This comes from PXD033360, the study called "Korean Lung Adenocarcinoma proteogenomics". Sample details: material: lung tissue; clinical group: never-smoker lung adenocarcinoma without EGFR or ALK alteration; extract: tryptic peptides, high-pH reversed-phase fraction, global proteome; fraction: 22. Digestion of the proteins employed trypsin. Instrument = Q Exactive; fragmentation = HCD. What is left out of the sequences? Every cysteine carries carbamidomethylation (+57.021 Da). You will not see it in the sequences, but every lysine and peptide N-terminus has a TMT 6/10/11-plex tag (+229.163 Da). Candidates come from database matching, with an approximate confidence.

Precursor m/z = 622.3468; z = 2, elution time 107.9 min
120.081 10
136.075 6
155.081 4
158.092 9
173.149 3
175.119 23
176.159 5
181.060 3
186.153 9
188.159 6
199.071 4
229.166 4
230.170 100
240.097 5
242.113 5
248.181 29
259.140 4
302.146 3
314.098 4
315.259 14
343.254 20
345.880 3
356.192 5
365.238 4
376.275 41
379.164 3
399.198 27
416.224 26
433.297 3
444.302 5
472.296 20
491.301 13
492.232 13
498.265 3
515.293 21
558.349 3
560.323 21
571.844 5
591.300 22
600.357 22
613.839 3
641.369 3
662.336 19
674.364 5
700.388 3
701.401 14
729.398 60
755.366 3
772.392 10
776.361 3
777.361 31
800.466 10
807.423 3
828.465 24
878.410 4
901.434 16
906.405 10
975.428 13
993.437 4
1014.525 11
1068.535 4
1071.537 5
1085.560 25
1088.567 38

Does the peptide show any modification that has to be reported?
Modifications to report: none.

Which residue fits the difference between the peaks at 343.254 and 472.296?
With a residue mass of 129.043, glutamate (E) matches the gap of 129.042.

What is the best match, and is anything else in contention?
LEQEVPGSR [0.99]

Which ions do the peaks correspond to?
175.119 [y1], 416.224 [y4], 515.293 [y5], 772.392 [y7], 901.434 [y8], 343.254 [b1], 472.296 [b2], 600.357 [b3], 729.398 [b4], 828.465 [b5], 158.092 [y1-NH3], 302.146 [y3-NH3], 399.198 [y4-NH3], 498.265 [y5-NH3], 755.366 [y7-NH3], 315.259 [a1], 444.302 [a2], 701.401 [a4], 800.466 [a5], 242.113 [internal PGS], 230.170 [whole tag]

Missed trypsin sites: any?
Count: 0.

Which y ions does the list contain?
y1, y4, y5, y7 and y8.

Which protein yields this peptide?
EH domain-containing protein 2 (EHD2, Q9NZN4), residues 79 to 87.

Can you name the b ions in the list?
b1, b2, b3, b4 and b5.